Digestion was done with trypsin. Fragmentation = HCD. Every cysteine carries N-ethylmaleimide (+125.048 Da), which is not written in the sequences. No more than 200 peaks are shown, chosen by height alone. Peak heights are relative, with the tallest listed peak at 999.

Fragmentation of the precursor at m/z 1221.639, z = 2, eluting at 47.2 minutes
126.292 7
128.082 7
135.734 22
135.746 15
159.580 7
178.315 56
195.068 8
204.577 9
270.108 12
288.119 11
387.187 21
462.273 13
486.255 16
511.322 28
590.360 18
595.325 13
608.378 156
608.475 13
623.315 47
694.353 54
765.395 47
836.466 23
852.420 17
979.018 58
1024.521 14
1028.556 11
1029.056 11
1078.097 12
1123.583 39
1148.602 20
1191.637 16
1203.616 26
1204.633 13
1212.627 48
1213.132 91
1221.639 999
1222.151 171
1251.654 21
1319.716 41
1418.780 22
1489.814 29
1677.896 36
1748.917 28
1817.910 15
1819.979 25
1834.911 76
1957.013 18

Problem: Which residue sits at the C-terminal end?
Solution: Lysine, K.

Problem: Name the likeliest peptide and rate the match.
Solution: ASEVVHAASTAVQQQVNNPPPAVK
Est. probability: 99%

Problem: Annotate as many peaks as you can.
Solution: 270.108: b3-H2O, 288.119: b3, 387.187: b4, 462.273: internal PPPAV, 486.255: b5, 511.322: y5, 595.325: a6, 608.378: y6, 623.315: b6, 694.353: b7, 765.395: b8, 836.466: y8, 852.420: b9, 979.018: y19 2+, 1024.521: b11, 1028.556: y20 2+, 1029.056: y20 2+ iso1, 1078.097: y21 2+, 1123.583: b12, 1148.602: b23 2+, 1191.637: y11, 1212.627: parent-H2O 2+, 1213.132: parent-NH3 2+, 1221.639: parent 2+, 1222.151: parent 2+ iso1, 1251.654: b13, 1319.716: y12, 1418.780: y13, 1489.814: y14, 1677.896: y16, 1748.917: y17, 1817.910: b18-NH3, 1819.979: y18, 1834.911: b18, 1957.013: y19

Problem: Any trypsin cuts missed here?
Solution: It has none.

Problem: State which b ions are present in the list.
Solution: b3, b4, b5, b6, b7, b8, b9, b11, b12, b13, b18 and b23.

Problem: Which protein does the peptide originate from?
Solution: RHTO0S01e18382g1_1 (RHTO0S_01e18382g, A0A061AFF7, Rhodotorula toruloides), residues 81 to 104 (shared; other genes: 1).